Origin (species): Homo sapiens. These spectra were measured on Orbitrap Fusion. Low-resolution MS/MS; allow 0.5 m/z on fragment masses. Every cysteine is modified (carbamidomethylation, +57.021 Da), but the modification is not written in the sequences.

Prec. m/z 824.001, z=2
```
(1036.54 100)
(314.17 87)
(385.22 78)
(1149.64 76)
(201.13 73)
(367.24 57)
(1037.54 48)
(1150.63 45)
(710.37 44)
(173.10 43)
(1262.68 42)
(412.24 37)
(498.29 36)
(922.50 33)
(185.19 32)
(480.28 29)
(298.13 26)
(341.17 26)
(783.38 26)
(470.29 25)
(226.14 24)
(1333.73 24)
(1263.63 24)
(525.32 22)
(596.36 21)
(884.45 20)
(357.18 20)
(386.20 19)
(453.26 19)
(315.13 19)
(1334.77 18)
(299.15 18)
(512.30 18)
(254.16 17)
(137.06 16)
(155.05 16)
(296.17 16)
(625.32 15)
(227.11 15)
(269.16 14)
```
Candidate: SLLALINVLNALADAK(+8.01), probability 0.99
PTMs: a heavy SILAC label on K16
Elemental formula: C68[13C]6H131N17[15N]2O22
Calculated mass: 1645.9858 Da
Matched intensity: 82%
Cleavages seen: 13 of 15
Protein: Kinesin-like protein KIF18B (KIF18B, Q86Y91)
Position in protein: 280-295
Peak assignments:
mz,ion
155.05,y1
226.14,y2
341.17,y3
412.24,y4
525.32,y5
596.36,y6
710.37,y7
922.50,y9
1036.54,y10
1149.64,y11
1262.68,y12
1333.73,y13
201.13,b2
314.17,b3
385.22,b4
498.29,b5
137.06,y1-H2O
296.17,b3-H2O
367.24,b4-H2O
480.28,b5-H2O
173.10,a2
357.18,a4
470.29,a5
386.20,b4 M+1
1037.54,y10 M+1
1150.63,y11 M+1
1263.63,y12 M+1
1334.77,y13 M+1